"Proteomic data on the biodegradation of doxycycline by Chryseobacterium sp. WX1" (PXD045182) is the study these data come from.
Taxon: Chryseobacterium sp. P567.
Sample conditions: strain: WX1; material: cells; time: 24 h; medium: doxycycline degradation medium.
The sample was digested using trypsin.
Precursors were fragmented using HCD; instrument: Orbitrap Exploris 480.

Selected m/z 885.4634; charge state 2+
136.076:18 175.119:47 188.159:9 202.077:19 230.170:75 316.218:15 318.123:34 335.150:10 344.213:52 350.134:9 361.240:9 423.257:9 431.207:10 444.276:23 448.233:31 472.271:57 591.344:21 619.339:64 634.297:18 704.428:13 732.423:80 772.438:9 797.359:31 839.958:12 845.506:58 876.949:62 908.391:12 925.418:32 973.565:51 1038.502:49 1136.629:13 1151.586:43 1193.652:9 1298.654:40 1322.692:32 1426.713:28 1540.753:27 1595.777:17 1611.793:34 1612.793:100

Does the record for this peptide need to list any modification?
Yes. Modification entry: a TMT 6/10/11-plex tag on the N-terminus and carbamidomethylation on C11.

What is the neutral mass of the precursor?
1768.912 Da; that is (m/z − 1.00728) times 2.

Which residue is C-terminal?
R (arginine).

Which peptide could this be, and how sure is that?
{"[TMT6plex]-NQFLLQYGEIC[Carbamidomethyl]R": "99%"}

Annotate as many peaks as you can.
136.076: Imm-Y, 175.119: y1, 230.170: cleaved tag, 316.218: a1, 318.123: y2-NH3, 335.150: y2, 344.213: b1, 350.134: int(YGE), 431.207: y3-NH3, 444.276: a2, 448.233: y3, 472.271: b2, 591.344: a3, 619.339: b3, 634.297: y5, 704.428: a4, 732.423: b4, 797.359: y6, 845.506: b5, 876.949: p-NH3²⁺, 908.391: y7-NH3, 925.418: y7, 973.565: b6, 1038.502: y8, 1136.629: b7, 1151.586: y9, 1193.652: b8, 1298.654: y10, 1322.692: b9, 1426.713: y11

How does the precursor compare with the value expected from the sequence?
Error -0.6 ppm vs. calculated m/z 885.4639.

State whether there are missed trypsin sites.
No site was missed.